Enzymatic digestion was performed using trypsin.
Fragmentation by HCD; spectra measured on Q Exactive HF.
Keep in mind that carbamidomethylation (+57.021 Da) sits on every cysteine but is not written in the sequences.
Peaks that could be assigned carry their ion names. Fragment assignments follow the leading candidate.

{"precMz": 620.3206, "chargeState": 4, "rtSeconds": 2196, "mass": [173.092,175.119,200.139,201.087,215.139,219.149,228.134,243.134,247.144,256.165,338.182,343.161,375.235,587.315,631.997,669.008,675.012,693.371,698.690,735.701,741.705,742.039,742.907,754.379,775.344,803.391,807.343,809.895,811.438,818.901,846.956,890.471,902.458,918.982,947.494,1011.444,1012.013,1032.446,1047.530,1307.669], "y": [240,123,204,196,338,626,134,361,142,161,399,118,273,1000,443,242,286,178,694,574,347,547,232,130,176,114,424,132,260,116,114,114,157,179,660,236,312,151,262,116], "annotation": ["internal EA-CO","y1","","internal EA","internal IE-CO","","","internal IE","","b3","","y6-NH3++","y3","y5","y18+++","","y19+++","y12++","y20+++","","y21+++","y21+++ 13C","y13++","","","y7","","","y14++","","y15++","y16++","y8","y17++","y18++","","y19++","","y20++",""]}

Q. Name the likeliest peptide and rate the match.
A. AAIEAEGGSAHVVRLDVTDPDSIR
ID confidence: 99%
Competing matches: none in contention

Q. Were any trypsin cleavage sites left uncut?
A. Missed cleavage count: 1; located after R14.

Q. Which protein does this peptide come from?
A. SDR family oxidoreductase (H16_A1325, Q0KC06), residues 51 to 74.

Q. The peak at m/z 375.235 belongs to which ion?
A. m/z 375.235 corresponds to y3, i.e. the last 3 residues (SIR), charge 1+.

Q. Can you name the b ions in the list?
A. b3.